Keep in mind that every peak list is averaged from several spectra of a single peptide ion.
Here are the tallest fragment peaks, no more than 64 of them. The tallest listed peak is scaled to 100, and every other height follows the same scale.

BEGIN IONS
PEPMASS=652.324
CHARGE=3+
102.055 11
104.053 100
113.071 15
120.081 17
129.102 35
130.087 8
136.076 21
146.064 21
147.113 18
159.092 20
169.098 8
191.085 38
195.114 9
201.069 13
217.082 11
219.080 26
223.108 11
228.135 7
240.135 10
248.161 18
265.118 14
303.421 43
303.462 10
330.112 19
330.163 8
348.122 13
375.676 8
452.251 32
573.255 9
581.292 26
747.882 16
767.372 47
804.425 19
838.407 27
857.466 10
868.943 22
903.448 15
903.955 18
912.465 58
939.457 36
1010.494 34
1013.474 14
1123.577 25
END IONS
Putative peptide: MSELNEKLATAWEGFTK
Match confidence: confident
Also possible: n/a
Molecular formula: C87H135N21O28S | Monoisotopic mass: 1953.9506 Da | Backbone bonds with an ion: 13 of 16 | Order not shown by the fragments: N5-K7, G14-F15
Explained peaks: y1 +K at 147.113 | y2 +T at 248.161 | y4 +GF at 452.251 | y5 +E at 581.292 | y6 +W at 767.372 | y7 +A at 838.407 | y8 +T at 939.457 | y9 +A at 1010.494 | y10 +L at 1123.577 | y13++ +NEK at 747.882 | y14++ +L at 804.425 | y15++ +E at 868.943 | y16++ +S at 912.465 | b2 +MS at 219.080 | b3 +E at 348.122 | y1-H2O at 129.102 | y1-NH3 at 130.087 | y6-NH3++ at 375.676 | y16-H2O++ at 903.448 | y16-NH3++ at 903.955 | b2-H2O at 201.069 | b3-H2O at 330.112 | a2 at 191.085 | internal SE at 217.082 | internal LN at 228.135 | internal SEL at 330.163 | imm. E at 102.055 | imm. M at 104.053 | imm. F at 120.081 | imm. W at 159.092

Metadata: Taxonomy: Escherichia coli. Fragmented by HCD.